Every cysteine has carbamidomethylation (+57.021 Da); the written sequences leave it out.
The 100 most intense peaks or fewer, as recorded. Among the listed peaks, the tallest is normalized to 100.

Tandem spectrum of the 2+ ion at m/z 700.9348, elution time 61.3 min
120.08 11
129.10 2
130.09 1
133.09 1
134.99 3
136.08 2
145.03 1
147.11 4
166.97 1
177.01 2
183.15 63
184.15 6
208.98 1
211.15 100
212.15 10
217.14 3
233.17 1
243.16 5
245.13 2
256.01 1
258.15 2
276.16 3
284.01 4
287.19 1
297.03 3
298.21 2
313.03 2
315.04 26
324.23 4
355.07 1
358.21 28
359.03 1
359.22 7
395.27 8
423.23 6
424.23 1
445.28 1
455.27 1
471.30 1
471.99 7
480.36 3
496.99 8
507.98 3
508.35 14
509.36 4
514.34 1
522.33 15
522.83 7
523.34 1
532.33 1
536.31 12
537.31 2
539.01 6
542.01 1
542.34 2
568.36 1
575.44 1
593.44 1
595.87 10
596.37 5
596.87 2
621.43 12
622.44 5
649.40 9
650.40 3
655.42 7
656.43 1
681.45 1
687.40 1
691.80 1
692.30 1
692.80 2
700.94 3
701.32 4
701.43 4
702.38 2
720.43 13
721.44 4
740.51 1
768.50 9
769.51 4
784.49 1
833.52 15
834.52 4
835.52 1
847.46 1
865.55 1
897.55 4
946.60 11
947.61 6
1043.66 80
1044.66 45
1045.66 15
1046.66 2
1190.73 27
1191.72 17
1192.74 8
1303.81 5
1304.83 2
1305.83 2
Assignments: 147.11: y1+, 276.16: y2+, 423.23: y3+, 536.31: y4+, 649.40: y5+, 720.43: y6+, 833.52: y7+, 946.60: y8+, 1043.66: y9+, 522.33: y9++, 1190.73: y10+, 595.87: y10++, 1303.81: y11+, 211.15: b2+, 358.21: b3+, 455.27: b4+, 568.36: b5+, 681.45: b6+, 865.55: b8+, 129.10: y1-H2O+, 130.09: y1-NH3+, 258.15: y2-H2O+, 183.15: a2+, 700.94: precursor++, 217.14: int(FP-CO), 245.13: int(FP), 298.21: int(LLA), 324.23: int(PLL), 395.27: int(PLLA), 471.30: int(LFPL), 508.35: int(PLLAL), 120.08: imm. F, 184.15: a2+ isotope, 212.15: b2+ isotope, 359.22: b3+ isotope, 424.23: y3+ isotope, 509.36: int(PLLAL) isotope, 522.83: y9++ isotope, 523.34: y9++ 2nd isotope, 537.31: y4+ isotope, 596.37: y10++ isotope, 596.87: y10++ 2nd isotope, 650.40: y5+ isotope, 721.44: y6+ isotope, 834.52: y7+ isotope, 835.52: y7+ 2nd isotope, 947.61: y8+ isotope, 1044.66: y9+ isotope, 1045.66: y9+ 2nd isotope, 1046.66: y9+ 3rd isotope, 1191.72: y10+ isotope, 1192.74: y10+ 2nd isotope
Best candidate: PLFPLLALLFEK
How sure: 0.80
Other possibilities: PLFPLLALIFEK, 0.15

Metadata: The origin of the sample is Homo sapiens. Precursors were fragmented using HCD.